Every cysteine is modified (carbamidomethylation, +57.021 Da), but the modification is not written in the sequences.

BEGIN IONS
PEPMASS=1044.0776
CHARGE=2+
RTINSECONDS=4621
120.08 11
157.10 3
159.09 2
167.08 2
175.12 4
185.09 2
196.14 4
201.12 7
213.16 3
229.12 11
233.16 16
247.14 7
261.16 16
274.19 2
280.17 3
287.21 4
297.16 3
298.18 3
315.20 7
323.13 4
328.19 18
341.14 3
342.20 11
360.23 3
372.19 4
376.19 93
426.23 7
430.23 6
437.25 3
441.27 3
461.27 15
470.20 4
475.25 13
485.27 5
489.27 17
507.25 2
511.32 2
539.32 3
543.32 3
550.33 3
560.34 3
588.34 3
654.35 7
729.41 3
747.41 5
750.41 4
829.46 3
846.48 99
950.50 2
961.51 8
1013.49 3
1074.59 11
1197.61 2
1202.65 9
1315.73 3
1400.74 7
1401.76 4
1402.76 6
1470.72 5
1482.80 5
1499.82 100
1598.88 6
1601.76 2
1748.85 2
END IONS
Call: FLDLVPSLQLDPAQIYRV, probability 0.99
Modified residues: none
Theoretical neutral mass: 2086.1463 Da
Precursor error: -2.7 ppm
Order taken from the database: F1-L2, P12-Q14, R17-V18
Annotated peaks: 120.08 [F immonium], 157.10 [int PS-CO], 167.08 [int PS-H2O], 185.09 [int PS], 201.12 [int SL], 213.16 [int LV], 229.12 [int LD], 233.16 [a2+], 261.16 [b2+], 274.19 [y2+], 280.17 [int PSL-H2O], 297.16 [int PAQ], 298.18 [int PSL], 328.19 [int DLV], 342.20 [int LDL], 376.19 [b3+], 426.23 [int PSLQ], 437.25 [y3+], 441.27 [int LDLV], 461.27 [a4+], 489.27 [b4+], 539.32 [int PSLQL], 550.33 [y4+], 560.34 [a5+], 588.34 [b5+], 654.35 [int PSLQLD], 729.41 [int PAQIYR], 750.41 [y13++], 829.46 [y7-NH3+], 846.48 [y7+], 961.51 [y8+], 1074.59 [y9+], 1202.65 [y10+], 1315.73 [y11+], 1402.76 [y12+], 1482.80 [y13-NH3+], 1499.82 [y13+], 1598.88 [y14+]

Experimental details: Sample species: Homo sapiens. Sample conditions: clinical group: histologically normal; time: adult; material: monocytes; extract: basic reversed-phase peptide fractionation; method: basic reversed-phase fractionation, LTQ Orbitrap Elite; fraction: 06. How were the ions fragmented? By HCD.